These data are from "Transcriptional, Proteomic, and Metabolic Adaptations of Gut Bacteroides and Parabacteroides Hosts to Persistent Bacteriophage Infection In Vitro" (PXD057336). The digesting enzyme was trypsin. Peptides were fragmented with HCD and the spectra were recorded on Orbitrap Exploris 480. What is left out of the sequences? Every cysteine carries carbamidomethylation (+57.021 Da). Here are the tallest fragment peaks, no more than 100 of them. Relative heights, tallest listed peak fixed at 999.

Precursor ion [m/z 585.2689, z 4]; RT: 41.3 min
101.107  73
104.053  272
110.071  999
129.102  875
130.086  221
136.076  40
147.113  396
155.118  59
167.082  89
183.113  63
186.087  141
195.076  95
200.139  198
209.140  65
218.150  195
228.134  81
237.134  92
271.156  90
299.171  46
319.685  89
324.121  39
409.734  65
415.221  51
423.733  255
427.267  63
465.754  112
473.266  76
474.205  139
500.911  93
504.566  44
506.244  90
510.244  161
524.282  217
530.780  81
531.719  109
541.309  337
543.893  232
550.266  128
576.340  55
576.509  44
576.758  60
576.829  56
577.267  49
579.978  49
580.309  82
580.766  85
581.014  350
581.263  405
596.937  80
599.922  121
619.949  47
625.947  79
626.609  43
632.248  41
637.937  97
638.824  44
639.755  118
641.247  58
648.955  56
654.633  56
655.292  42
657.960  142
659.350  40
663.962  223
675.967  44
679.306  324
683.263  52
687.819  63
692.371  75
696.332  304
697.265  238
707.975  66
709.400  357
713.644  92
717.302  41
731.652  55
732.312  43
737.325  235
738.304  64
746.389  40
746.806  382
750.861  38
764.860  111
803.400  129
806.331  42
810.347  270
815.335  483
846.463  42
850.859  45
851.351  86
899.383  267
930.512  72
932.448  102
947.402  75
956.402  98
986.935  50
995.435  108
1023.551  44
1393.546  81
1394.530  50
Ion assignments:
  147.113 y1
  218.150 y2
  550.266 y5
  679.306 y6
  810.347 y7
  947.402 y8
  474.205 y8++
  531.719 y9++
  639.755 y11++
  1393.546 y12
  697.265 y12++
  746.806 y13++
  815.335 y14++
  543.893 y14+++
  850.859 y15++
  899.383 y16++
  599.922 y16+++
  956.402 y17++
  637.937 y17+++
  713.644 y19+++
  737.325 y20+++
  200.139 b2
  427.267 b4
  541.309 b5
  271.156 b5++
  319.685 b6++
  709.400 b7
  846.463 b8
  423.733 b8++
  473.266 b9++
  530.780 b10++
  638.824 b12++
  696.332 b13++
  764.860 b14++
  510.244 b14+++
  596.937 b16+++
  625.947 b17+++
  995.435 b18++
  663.962 b18+++
  129.102 y1-H2O
  130.086 y1-NH3
  806.331 y14-H2O++
  183.113 b2-NH3
  524.282 b5-NH3
  692.371 b7-NH3
  415.221 b8-NH3++
  687.819 b13-NH3++
  986.935 b18-NH3++
  101.107 a1
  580.766 p-H2O++++
  581.014 p-NH3++++
  186.087 int(AN)
  209.140 int(HV-CO)
  228.134 int(NI)
  237.134 int(HV)
  299.171 int(ANI)
  104.053 immonium M
  110.071 immonium H
  581.263 p-NH3++++ isotope
Candidate: KANINPAHVDSEDHMESNMAK
Confidence in the match: 99%
Modified residues: none
Formula: C95H152N30O35S2
Intensity explained: 81%
Backbone bonds with an ion: 18 of 20
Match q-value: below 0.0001